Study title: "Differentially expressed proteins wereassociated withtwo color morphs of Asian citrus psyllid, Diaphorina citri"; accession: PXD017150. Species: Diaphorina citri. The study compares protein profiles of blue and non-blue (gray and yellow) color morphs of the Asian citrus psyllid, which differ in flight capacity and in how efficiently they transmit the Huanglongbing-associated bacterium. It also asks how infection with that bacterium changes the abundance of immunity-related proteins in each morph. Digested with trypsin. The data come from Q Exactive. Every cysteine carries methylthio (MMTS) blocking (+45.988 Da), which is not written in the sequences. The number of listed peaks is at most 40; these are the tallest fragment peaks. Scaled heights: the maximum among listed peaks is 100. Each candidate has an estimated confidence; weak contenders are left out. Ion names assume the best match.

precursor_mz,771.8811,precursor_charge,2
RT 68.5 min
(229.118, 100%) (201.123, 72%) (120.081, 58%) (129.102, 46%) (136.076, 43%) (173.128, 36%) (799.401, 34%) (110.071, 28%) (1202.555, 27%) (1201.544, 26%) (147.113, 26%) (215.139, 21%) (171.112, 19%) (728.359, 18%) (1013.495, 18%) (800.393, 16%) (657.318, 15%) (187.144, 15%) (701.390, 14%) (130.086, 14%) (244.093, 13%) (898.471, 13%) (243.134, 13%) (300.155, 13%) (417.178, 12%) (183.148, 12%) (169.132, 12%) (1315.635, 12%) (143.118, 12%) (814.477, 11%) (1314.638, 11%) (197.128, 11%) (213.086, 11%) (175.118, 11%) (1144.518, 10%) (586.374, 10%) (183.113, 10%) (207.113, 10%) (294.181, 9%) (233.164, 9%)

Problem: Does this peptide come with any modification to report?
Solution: Modifications to report: none.

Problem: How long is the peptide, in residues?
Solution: 14 residues.

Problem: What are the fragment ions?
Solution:
- imm F, 120.081
- y1-H2O, 129.102
- y1-NH3, 130.086
- internal-IG-CO, 143.118
- y1, 147.113
- internal-IG, 171.112
- a2, 201.123
- internal-EI-CO, 215.139
- b2, 229.118
- internal-EI, 243.134
- y2, 294.181
- internal-EIG, 300.155
- internal-IGMD, 417.178
- y5, 657.318
- y6, 728.359
- y7, 799.401
- y8, 898.471
- y9, 1013.495
- y10, 1144.518
- y11, 1201.544
- y11 M+1, 1202.555
- y12, 1314.638
- y12 M+1, 1315.635

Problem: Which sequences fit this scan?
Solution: VEIGMDVAASEFFK, 0.99

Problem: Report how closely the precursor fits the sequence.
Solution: Compared with the calculated m/z (771.8791), the error amounts to +2.6 ppm.

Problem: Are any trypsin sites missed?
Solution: Zero.

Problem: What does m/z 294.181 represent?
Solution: m/z 294.181 is due to y2, that is, the last 2 residues (FK), charge 1+.

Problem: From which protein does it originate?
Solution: Enolase (LOC103518187, A0A3Q0JGQ6), residues 255 to 268 (other genes whose proteins hold it: 1).